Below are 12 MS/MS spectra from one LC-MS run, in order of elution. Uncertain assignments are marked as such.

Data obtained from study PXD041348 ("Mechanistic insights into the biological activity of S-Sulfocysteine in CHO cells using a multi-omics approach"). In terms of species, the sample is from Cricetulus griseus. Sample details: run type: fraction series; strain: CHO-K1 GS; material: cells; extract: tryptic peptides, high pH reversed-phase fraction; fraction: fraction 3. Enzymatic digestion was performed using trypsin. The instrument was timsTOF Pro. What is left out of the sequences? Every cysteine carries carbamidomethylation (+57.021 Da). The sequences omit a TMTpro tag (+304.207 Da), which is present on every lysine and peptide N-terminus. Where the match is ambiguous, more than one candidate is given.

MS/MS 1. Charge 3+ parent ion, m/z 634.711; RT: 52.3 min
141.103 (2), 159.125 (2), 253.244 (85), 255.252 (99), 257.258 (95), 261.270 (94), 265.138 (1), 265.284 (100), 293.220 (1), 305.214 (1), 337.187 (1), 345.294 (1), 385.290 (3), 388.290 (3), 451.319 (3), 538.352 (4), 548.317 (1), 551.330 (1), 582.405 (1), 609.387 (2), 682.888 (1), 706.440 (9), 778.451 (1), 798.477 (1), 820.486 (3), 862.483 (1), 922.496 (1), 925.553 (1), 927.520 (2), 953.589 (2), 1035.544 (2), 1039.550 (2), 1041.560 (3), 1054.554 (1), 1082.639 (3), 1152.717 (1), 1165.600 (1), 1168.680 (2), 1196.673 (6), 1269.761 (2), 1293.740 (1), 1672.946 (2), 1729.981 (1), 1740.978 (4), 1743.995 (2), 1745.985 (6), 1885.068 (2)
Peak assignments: 451.32 [y1 +K], 538.35 [y2 +S], 609.39 [y3 +A], 706.44 [y4 +P], 820.49 [y5 +N], 1165.60 [y8 +SEE], 953.59 [b3 +KSE], 1082.64 [b4 +E], 1196.67 [b5 +N], 1293.74 [b6 +P], 682.89 [b7 2+ +A], 1168.68 [a5], 305.21 [intact tag]
Matches:
1. KSEENPASK (probable, 90%)
Theoretical neutral mass: 1901.1040 Da
Cleavages seen: 7 of 8
Source protein: Eukaryotic translation initiation factor 4B (Eif4b, G3IH96)
Protein's organism: Cricetulus griseus
Precursor neutral mass: 1901.111 Da

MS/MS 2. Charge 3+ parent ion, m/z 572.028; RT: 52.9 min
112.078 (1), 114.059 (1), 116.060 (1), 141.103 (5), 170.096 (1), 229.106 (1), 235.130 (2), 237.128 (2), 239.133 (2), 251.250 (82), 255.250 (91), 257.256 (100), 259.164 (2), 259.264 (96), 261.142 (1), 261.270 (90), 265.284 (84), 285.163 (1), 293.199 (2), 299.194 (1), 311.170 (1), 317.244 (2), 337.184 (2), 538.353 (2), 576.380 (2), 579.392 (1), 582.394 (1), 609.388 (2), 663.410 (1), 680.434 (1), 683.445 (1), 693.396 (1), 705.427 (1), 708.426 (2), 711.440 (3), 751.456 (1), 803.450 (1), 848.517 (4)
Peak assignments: 538.35 [y2 +SK], 609.39 [y3 +A], 680.43 [y4 +A], 751.46 [y5 +A], 848.52 [y6 +P], 663.41 [y4-NH3]
Matches:
1. KEPAAASK (probable, 90%)
Theoretical neutral mass: 1713.0607 Da
Cleavages seen: 5 of 7
Precursor neutral mass: 1713.062 Da

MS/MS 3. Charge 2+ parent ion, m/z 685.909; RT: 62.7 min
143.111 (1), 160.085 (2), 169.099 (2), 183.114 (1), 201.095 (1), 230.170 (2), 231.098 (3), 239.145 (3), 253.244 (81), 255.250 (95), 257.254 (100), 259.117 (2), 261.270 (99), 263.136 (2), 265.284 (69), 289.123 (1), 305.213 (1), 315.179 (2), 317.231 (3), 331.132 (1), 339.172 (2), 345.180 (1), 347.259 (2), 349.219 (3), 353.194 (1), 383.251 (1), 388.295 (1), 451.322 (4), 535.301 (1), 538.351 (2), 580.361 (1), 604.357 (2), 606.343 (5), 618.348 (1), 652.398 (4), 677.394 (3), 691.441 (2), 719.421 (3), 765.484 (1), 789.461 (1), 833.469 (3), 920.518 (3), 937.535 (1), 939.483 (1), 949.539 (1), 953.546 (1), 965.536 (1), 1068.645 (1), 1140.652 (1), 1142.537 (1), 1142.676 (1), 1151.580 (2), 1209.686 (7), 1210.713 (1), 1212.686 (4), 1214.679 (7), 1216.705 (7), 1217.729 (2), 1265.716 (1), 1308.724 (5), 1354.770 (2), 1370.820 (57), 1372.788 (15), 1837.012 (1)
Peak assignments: 451.32 [y1 +K], 538.35 [y2 +S], 652.40 [y3 +N], 765.48 [y4 +L], 535.30 [b2 +TE], 606.34 [b3 +A], 719.42 [b4 +L], 833.47 [b5 +N], 920.52 [b6 +S], 677.39 [precursor-NH3 2+], 1370.82 [precursor], 305.21 [intact tag]
Matches:
1. TEALNSK (probable, 90%)
Theoretical neutral mass: 1369.8062 Da
Cleavages seen: 5 of 6
Source protein: ASNSD1 upstream open reading frame protein (Asdurf, A0A9J7FBW0)
Protein's organism: Cricetulus griseus
Precursor neutral mass: 1369.803 Da

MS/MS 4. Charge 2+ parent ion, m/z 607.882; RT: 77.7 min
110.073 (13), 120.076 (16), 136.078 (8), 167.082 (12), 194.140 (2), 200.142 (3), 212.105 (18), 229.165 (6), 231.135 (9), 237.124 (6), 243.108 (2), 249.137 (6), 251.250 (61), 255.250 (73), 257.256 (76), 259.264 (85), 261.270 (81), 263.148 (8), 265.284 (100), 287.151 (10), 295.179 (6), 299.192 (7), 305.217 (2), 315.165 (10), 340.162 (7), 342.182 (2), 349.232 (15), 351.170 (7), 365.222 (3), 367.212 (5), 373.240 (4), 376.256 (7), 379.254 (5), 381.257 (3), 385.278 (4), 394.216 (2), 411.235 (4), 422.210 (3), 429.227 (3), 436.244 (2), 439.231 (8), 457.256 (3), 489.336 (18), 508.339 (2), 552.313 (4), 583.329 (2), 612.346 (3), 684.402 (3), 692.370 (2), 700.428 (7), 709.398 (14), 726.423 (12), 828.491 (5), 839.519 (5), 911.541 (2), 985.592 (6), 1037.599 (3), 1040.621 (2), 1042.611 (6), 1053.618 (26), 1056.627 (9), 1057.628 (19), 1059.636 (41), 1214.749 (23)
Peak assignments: 726.42 [y6], 839.52 [y7 +I], 376.26 [b1 +A], 489.34 [b2 +I], 700.43 [b4 +PN], 828.49 [b5 +Q], 612.35 [y5-NH3], 709.40 [y6-NH3], 1214.75 [precursor], 305.22 [intact tag]
Matches:
1. AIPNQVIR (probable, 90%)
Theoretical neutral mass: 1213.7467 Da
Cleavages seen: 4 of 7
Precursor neutral mass: 1213.749 Da

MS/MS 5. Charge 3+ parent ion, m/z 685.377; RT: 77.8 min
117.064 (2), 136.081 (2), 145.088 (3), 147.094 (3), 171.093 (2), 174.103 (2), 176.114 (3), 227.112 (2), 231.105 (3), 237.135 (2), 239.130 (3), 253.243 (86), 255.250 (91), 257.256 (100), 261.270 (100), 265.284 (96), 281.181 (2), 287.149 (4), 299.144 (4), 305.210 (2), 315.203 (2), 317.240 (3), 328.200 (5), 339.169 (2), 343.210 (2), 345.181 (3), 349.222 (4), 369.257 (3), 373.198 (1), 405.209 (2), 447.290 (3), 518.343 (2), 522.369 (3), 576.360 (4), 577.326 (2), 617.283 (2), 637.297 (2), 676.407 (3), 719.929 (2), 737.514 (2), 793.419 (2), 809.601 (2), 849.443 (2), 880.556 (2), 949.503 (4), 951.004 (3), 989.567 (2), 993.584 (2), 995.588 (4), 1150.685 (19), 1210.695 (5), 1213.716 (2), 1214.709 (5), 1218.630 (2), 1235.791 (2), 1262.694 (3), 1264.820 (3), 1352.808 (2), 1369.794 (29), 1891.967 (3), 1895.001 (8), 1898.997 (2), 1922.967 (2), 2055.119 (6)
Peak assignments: 405.21 [y3 +TER], 617.28 [y5 +PD], 1262.69 [y9], 447.29 [b2 +AA]
Matches:
1. AAMVDVGGKPDTER (probable, 90%)
Theoretical neutral mass: 2053.1123 Da
Cleavages seen: 4 of 13
Precursor neutral mass: 2053.109 Da

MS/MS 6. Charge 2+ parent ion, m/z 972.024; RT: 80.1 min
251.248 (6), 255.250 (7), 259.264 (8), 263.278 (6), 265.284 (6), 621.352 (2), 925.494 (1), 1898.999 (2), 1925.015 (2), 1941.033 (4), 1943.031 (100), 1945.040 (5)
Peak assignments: 925.49 [y9], 621.35 [b3 +NTT], 1943.03 [precursor]
Matches:
1. NTTPTGAAPPVGMTAPR (possible, 60%)
Precursor neutral mass: 1942.033 Da

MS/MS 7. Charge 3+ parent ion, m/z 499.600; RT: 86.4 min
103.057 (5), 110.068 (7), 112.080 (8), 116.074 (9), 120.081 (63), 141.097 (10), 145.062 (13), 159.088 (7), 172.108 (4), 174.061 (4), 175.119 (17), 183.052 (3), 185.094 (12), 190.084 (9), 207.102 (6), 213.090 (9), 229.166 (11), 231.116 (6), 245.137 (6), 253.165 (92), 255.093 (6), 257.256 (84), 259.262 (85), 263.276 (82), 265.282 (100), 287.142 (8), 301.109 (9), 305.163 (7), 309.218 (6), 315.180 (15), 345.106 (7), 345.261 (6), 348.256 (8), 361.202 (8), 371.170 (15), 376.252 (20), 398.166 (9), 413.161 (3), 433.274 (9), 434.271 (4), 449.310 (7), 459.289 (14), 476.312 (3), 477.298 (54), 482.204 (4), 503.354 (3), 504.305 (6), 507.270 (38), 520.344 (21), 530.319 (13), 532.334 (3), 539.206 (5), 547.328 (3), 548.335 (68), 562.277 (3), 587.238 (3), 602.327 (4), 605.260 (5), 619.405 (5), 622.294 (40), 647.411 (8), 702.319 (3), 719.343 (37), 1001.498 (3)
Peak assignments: 175.12 [y1 +R], 507.27 [y4 +GQF], 622.29 [y5 +D], 719.34 [y6 +P], 376.25 [b1 +A], 477.30 [b2 +T], 548.34 [b3 +A], 647.41 [b4 +V], 305.16 [y2-NH3], 605.26 [y5-NH3], 702.32 [y6-NH3], 459.29 [b2-H2O], 530.32 [b3-H2O], 348.26 [a1], 449.31 [a2], 520.34 [a3], 398.17 [internal PDGQ], 120.08 [Imm-F]
Matches:
1. ATAVMPDGQFR (confident, 99%)
Theoretical neutral mass: 1495.7778 Da
Cleavages seen: 8 of 10
Precursor neutral mass: 1495.778 Da

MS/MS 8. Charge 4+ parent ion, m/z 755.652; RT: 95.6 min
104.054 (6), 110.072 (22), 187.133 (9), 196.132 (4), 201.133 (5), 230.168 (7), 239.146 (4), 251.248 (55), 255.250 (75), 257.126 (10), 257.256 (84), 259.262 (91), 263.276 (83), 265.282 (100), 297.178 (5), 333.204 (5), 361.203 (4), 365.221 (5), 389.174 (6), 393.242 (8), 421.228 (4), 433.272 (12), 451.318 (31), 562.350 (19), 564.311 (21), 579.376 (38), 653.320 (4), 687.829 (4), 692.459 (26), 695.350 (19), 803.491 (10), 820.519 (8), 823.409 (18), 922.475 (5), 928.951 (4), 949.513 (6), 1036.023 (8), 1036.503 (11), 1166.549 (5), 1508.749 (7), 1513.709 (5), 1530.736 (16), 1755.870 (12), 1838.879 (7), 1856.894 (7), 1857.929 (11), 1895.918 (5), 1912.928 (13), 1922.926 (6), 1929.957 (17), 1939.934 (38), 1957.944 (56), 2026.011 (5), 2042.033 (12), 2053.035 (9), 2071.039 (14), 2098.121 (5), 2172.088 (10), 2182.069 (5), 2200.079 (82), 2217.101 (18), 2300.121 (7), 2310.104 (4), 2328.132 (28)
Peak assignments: 451.32 [y1 +K], 579.38 [y2 +Q], 692.46 [y3 +L], 820.52 [y4 +Q], 2098.12 [y15], 433.27 [b1 +Q], 564.31 [b2 +M], 695.35 [b3 +M], 823.41 [b4 +Q], 922.48 [b5 +V], 1166.55 [b7 +DE], 687.83 [b9 2+ +HA], 1530.74 [b10 +R], 1755.87 [b12 +PQ], 1856.89 [b13 +T], 928.95 [b13 2+], 1957.94 [b14 +T], 653.32 [b14 3+], 2071.04 [b15 +L], 1036.02 [b15 2+], 2200.08 [b16 +E], 2328.13 [b17 +Q], 562.35 [y2-NH3], 803.49 [y4-NH3], 1513.71 [b10-NH3], 1838.88 [b13-H2O], 1939.93 [b14-H2O], 2053.04 [b15-H2O], 2182.07 [b16-H2O], 2310.10 [b17-H2O], 1929.96 [a14], 2172.09 [a16], 2300.12 [a17], 104.05 [Imm-M], 110.07 [Imm-H]
Matches:
1. QMMQVDEHARPQTTLEQLQK (confident, 99%)
Theoretical neutral mass: 3018.5876 Da
Cleavages seen: 16 of 19
Precursor neutral mass: 3018.579 Da

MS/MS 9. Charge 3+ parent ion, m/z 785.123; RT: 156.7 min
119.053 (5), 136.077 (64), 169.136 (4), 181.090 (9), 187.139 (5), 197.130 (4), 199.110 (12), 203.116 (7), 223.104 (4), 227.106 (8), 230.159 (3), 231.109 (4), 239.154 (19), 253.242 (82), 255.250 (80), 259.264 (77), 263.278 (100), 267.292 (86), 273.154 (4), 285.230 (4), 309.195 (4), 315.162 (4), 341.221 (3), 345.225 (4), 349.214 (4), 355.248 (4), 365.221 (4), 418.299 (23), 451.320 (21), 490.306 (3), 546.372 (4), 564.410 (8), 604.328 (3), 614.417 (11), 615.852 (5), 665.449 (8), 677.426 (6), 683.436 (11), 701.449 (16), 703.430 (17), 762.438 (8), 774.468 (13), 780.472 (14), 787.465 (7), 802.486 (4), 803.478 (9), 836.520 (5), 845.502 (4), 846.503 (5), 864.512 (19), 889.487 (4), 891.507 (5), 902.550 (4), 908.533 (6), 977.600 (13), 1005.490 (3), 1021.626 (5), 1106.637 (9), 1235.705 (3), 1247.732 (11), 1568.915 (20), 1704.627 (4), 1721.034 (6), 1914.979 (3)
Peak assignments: 451.32 [y1 +K], 564.41 [y2 +I], 665.45 [y3 +T], 780.47 [y4 +D], 908.53 [y5 +Q], 1021.63 [y6 +L], 1247.73 [y8 +PE], 418.30 [b1 +L], 614.42 [b3 +PV], 701.45 [b4 +S], 864.51 [b5 +Y], 977.60 [b6 +L], 1106.64 [b7 +E], 891.51 [y5-NH3], 615.85 [y8-NH3 2+], 683.44 [b4-H2O], 846.50 [b5-H2O], 836.52 [a5], 136.08 [Imm-Y]
Matches:
1. LPVSYLEPELQDTIK (confident, 99%)
Theoretical neutral mass: 2352.3438 Da
Cleavages seen: 12 of 14
Precursor neutral mass: 2352.347 Da

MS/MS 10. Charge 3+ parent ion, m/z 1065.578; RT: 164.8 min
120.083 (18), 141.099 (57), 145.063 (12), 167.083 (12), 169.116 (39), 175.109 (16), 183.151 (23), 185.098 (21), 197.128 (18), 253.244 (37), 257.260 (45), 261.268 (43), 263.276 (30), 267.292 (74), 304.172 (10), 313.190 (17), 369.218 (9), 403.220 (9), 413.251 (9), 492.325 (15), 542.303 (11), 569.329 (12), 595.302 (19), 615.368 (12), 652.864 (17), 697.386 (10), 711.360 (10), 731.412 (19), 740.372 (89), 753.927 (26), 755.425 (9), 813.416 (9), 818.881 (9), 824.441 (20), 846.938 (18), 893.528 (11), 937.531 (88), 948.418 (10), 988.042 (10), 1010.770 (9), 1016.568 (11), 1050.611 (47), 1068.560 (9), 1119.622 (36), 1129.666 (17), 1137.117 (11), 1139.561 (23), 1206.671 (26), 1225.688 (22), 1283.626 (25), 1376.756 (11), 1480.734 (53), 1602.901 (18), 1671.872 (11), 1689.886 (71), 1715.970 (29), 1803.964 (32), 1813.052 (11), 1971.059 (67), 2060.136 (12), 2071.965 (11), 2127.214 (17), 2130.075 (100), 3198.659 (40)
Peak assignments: 1139.56 [y10], 1283.63 [y12 +GS], 740.37 [y14 2+ +PV], 1689.89 [y16 +PL], 1971.06 [y19 +PAL], 711.36 [b3 +YQD], 824.44 [b4 +L], 937.53 [b5 +L], 1050.61 [b6 +I], 1602.90 [b12], 1715.97 [b13 +L], 1813.05 [b14 +P], 1671.87 [y16-H2O], 1119.62 [b7-H2O], 1206.67 [b8-H2O]
Matches:
1. YQDLLISSPALPLPVGSPSSQPEPLER (probable, 90%)
Theoretical neutral mass: 3193.7195 Da
Cleavages seen: 11 of 26
Precursor neutral mass: 3193.712 Da

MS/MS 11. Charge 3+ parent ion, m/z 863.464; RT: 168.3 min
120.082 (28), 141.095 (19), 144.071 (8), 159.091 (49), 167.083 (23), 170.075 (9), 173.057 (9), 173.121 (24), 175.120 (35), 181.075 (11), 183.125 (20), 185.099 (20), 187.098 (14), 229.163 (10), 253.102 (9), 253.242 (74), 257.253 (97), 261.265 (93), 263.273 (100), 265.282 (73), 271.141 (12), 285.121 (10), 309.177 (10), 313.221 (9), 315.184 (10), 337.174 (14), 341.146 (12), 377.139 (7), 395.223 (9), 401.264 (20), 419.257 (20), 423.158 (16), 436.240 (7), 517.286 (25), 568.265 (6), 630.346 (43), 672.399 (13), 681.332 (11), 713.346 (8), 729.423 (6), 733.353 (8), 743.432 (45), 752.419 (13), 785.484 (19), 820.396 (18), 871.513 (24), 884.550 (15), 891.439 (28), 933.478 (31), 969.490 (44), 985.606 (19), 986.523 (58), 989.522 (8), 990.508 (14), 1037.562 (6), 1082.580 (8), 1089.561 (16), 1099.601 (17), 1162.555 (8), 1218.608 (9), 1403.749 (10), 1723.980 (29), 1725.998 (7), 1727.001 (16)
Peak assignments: 175.12 [y1 +R], 517.29 [y4 +GVW], 733.35 [y6 +TD], 820.40 [y7 +S], 933.48 [y8 +L], 1089.56 [y10 +GV], 1218.61 [y11 +E], 419.26 [b1 +N], 630.35 [b3 +PN], 743.43 [b4 +L], 871.51 [b5 +Q], 986.52 [b6 +D], 1099.60 [b7 +L], 969.49 [b6-NH3], 1082.58 [b7-NH3], 159.09 [Imm-W]
Matches:
1. NPNLQDLLSAEGVLSTDGVWR (confident, 99%)
Theoretical neutral mass: 2587.3567 Da
Cleavages seen: 13 of 20
Precursor neutral mass: 2587.370 Da

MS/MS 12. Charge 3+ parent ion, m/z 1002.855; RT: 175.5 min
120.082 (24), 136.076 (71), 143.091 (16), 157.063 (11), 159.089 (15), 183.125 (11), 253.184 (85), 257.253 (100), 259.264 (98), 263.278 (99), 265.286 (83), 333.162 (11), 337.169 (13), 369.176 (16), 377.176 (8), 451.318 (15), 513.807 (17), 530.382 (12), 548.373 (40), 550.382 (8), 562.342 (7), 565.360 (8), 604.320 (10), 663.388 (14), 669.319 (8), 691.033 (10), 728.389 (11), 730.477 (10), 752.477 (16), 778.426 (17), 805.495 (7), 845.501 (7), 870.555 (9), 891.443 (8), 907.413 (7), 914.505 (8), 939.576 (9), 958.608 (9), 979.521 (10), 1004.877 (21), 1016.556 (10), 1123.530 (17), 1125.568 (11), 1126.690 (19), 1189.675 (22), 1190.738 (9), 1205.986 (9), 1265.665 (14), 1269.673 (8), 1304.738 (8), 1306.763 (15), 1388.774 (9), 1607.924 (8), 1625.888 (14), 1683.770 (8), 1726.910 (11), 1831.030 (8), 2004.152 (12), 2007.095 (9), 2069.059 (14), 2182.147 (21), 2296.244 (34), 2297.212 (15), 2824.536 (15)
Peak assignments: 451.32 [y1 +K], 548.37 [y2 +P], 663.39 [y3 +D], 778.43 [y4 +D], 1123.53 [y7 +GCQ], 1125.57 [y17 2+], 870.56 [b5], 1306.76 [b9], 1683.77 [y12-NH3], 891.44 [y13-H2O 2+], 939.58 [b6-H2O], 1189.68 [b8-H2O], 120.08 [Imm-F], 136.08 [Imm-Y]
Matches:
1. IIPEISSYVSTFLEGCQDDPK (probable, 90%)
Theoretical neutral mass: 3005.5553 Da
Cleavages seen: 8 of 20
Source protein: Myb-binding protein 1A isoform X3 (Mybbp1a, A0A9J7GDD4)
Protein's organism: Cricetulus griseus
Precursor neutral mass: 3005.543 Da